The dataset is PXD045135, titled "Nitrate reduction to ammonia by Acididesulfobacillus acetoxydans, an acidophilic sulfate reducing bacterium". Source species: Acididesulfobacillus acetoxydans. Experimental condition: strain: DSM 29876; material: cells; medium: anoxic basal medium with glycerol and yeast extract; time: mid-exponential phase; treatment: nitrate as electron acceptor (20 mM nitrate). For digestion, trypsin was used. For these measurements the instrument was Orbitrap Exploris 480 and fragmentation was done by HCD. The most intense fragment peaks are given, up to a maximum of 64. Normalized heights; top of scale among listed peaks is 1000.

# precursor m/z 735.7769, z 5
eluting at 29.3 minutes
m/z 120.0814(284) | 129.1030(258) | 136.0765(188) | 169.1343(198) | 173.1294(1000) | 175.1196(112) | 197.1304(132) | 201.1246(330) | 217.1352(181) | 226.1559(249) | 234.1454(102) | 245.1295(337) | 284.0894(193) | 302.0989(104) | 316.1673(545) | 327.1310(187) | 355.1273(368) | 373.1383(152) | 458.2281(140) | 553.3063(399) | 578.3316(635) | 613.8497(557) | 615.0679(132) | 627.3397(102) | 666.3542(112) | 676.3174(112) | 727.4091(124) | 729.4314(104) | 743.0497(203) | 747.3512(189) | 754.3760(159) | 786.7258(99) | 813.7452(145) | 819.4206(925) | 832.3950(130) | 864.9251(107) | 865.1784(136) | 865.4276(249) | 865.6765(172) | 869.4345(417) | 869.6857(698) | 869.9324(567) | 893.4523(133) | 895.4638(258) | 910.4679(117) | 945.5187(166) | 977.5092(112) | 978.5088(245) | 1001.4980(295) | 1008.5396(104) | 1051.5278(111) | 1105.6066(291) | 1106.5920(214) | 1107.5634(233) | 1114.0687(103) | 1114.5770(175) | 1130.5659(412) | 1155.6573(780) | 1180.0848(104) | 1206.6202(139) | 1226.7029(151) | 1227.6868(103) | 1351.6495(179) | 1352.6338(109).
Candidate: TVAQQHGLYATFMPKPLQGINGSGMHSNQSLFSK
How sure: very likely, 90%
Other contenders: -
Precursor error: +9.4 ppm; Explained intensity: 26%; Bond coverage: 9 of 33; Protein's organism: Acididesulfobacillus acetoxydans; Measured neutral mass: 3673.848 Da; Order taken from the database: T1-V2, A3-A10, T11-F12, P14-K15, P16-Q18, G19-I20, N21-H26, S27-F32, S33-K34
Fragment annotation:
| m/z | ion |
|---|---|
| 234.1454 | y2 +SK |
| 910.4679 | y8 |
| 747.3512 | y14(2+) |
| 832.3950 | y16(2+) +GI |
| 1001.4980 | y19(2+) +PLQ |
| 1114.0687 | y21(2+) +PK |
| 743.0497 | y21(3+) |
| 786.7258 | y22(3+) +M |
| 869.4345 | y24(3+) +TF |
| 201.1246 | b2 +TV |
| 129.1030 | y1-H2O |
| 893.4523 | y8-NH3 |
| 1051.5278 | b10-H2O |
| 173.1294 | a2 |
| 120.0814 | imm. F |
| 136.0765 | imm. Y |
| 1114.5770 | y21(2+) M+1 |
Likely also present: EGDALPVSAFSGREDGTFPLGTAAYEKR, 4+, precursor 736.12. Ions: y1 175.1196, b3 302.0989, b4 373.1383, y5 666.3542, y8 895.4638, y10 1105.6066